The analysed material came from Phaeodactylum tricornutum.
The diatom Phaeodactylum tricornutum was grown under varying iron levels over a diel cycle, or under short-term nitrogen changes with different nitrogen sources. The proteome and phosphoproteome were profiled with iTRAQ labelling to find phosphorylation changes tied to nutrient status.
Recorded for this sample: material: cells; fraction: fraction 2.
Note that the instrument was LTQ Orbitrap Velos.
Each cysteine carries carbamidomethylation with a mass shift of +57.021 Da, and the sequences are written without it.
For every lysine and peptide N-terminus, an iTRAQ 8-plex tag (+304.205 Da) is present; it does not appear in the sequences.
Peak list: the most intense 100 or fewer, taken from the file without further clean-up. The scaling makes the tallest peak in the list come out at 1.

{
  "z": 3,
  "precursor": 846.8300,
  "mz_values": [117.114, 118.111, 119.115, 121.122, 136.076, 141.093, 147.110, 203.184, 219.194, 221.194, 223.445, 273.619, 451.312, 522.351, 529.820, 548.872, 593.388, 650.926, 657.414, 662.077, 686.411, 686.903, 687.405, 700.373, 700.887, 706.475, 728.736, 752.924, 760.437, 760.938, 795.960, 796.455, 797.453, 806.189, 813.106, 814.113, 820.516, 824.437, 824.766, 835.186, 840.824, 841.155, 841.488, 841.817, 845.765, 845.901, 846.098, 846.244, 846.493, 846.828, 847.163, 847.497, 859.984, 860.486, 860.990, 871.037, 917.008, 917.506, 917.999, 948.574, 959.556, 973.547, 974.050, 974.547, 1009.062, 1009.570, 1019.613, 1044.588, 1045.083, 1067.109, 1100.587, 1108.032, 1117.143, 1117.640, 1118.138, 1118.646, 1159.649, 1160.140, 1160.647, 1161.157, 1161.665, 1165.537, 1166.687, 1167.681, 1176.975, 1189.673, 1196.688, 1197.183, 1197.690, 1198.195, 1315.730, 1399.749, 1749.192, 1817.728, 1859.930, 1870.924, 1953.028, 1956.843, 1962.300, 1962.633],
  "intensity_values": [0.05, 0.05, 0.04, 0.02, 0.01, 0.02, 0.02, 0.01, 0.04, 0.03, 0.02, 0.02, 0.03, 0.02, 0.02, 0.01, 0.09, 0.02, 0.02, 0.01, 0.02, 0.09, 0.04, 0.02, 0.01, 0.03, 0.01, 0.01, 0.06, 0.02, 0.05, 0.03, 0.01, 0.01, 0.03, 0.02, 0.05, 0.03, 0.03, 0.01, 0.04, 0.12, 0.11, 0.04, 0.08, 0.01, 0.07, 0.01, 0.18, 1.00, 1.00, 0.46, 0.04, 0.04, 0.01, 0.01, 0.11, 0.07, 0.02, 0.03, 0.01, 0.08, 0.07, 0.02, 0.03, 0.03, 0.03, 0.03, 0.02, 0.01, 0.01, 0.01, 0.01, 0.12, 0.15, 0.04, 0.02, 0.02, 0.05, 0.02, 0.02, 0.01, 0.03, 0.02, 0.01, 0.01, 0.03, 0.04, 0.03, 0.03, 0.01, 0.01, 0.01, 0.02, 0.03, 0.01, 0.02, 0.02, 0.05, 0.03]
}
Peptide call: TGKYSQVFAQNIAAK 0.99
Modified residues: only the fixed ones
Calculated monoisotopic mass: 2537.4734 Da
Error: -2.1 ppm
Bonds covered: 10 of 14
Precursor neutral mass: 2537.468 Da
Stretches of unproven order: G2-Y4, S5-V7
Annotation:
117.114 → tag reporter
118.111 → tag reporter
119.115 → tag reporter
121.122 → tag reporter
136.076 → Imm-Y
451.312 → y1
522.351 → y2
529.820 → b4^2+
593.388 → y3
686.903 → b7^2+
687.405 → b7^2+ isotope
706.475 → y4
760.437 → b8^2+
760.938 → b8^2+ isotope
795.960 → b9^2+
796.455 → b9^2+ isotope
820.516 → y5
840.824 → parent-H2O^3+
841.155 → parent-NH3^3+
841.488 → parent-NH3^3+ isotope
841.817 → parent-NH3^3+ 2nd isotope
846.828 → parent^3+
847.163 → parent^3+ isotope
847.497 → parent^3+ 2nd isotope
859.984 → b10^2+
860.486 → b10^2+ isotope
860.990 → b10^2+ 2nd isotope
917.008 → b11^2+
917.506 → b11^2+ isotope
917.999 → b11^2+ 2nd isotope
948.574 → y6
973.547 → b12^2+
974.050 → b12^2+ isotope
974.547 → b12^2+ 2nd isotope
1009.062 → b13^2+
1009.570 → b13^2+ isotope
1019.613 → y7
1044.588 → b14^2+
1045.083 → b14^2+ isotope
1067.109 → y14^2+
1166.687 → y8
1167.681 → y8 isotope